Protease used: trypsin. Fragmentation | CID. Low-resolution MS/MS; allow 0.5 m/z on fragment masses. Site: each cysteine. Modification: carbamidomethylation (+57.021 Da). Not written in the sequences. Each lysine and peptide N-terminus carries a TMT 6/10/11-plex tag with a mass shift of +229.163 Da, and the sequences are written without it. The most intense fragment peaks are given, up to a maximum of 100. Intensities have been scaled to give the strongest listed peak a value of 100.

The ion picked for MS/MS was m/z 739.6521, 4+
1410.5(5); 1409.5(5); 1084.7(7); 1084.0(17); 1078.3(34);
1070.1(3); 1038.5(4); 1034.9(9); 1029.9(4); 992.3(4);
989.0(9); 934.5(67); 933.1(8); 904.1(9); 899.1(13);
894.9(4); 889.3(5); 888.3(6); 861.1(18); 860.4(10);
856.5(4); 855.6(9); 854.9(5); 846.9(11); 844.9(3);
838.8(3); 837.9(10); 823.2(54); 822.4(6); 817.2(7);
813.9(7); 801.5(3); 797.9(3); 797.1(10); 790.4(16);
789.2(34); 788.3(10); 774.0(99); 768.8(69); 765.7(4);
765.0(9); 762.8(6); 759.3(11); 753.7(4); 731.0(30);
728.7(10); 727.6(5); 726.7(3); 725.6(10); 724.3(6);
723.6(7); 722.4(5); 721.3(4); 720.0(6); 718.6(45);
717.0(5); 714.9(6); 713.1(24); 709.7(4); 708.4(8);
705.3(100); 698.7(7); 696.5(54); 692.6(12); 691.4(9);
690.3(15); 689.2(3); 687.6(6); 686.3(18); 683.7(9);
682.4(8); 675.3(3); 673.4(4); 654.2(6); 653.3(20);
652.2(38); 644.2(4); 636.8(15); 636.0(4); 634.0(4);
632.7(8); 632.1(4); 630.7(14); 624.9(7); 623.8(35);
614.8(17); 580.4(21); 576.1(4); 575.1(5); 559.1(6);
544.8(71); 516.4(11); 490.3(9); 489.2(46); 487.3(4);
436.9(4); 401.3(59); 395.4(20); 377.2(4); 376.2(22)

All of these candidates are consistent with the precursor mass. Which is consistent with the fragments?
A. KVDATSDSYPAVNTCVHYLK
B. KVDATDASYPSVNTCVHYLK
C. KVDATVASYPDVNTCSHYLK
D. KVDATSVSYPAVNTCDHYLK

B. Tally of matched b and y ions: 29 for A, 36 for B, 19 for C and 32 for D.

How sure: almost certain
Assigned peaks: {"376.2": "y1", "377.2": "y1 M+1", "395.4": "y4^2+", "401.3": "b3^2+", "489.2": "y2", "490.3": "y2 M+1", "516.4": "y11^3+", "544.8": "b6^2+", "580.4": "b7^2+", "623.8": "b8^2+", "652.2": "y3", "653.3": "y3 M+1", "686.3": "b2", "705.3": "b9^2+", "725.6": "y10^2+", "765.0": "y11-18^2+", "768.8": "b17^3+", "774.0": "y11^2+", "788.3": "b11-18^2+", "789.2": "y4", "790.4": "y4 M+1", "797.1": "b11^2+", "801.5": "b3", "823.2": "b18^3+", "837.9": "b12-18^2+", "846.9": "b12^2+", "855.6": "y12^2+", "899.1": "y13^2+", "904.1": "b13^2+", "934.5": "y14^2+", "1034.9": "b15^2+", "1078.3": "y17^2+", "1084.0": "b16^2+", "1409.5": "b9", "1410.5": "b9 M+1"}